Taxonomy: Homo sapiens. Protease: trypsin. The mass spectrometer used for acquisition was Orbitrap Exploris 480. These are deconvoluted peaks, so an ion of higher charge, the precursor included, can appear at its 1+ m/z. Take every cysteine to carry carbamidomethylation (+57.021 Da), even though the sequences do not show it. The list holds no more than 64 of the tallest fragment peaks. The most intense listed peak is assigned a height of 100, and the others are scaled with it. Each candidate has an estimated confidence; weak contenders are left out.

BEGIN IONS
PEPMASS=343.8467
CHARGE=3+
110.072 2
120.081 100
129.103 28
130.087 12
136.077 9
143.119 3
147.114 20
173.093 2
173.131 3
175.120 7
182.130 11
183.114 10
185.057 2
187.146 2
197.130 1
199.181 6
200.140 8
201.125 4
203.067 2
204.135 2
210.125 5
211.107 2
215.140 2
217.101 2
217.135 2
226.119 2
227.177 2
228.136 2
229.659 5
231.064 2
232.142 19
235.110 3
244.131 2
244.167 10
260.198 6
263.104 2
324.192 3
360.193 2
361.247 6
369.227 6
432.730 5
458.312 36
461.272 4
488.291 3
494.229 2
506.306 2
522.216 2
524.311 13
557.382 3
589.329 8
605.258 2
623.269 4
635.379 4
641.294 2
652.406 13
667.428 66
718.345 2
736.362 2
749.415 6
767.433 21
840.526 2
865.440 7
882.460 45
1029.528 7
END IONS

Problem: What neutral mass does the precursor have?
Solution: Taking the proton mass 1.00728 off the m/z and then multiplying by 3 gives 1028.518 Da.

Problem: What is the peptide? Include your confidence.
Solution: FDDKYTLK, almost certain, 99%

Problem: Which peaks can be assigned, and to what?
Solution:
Imm-F: 120.081
y7: 882.460
y1-H2O: 129.103
y6: 767.433
y1: 147.114
y5: 652.406
y4: 524.311
y1-NH3: 130.087
Imm-Y: 136.077
precursor: 1029.528
y7-NH3: 865.440
y3: 361.247
y2: 260.198
y7-H2O++: 432.730
y5-NH3: 635.379
a2: 235.110
internal-TL-CO: 187.146
internal-DD-CO: 203.067
b2: 263.104
internal-DK: 244.131
internal-TL: 215.140
internal-DD: 231.064
internal-TL-H2O: 197.130

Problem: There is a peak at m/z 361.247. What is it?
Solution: The ion at m/z 361.247 is y3, corresponding to the last 3 residues (TLK), charge 1+.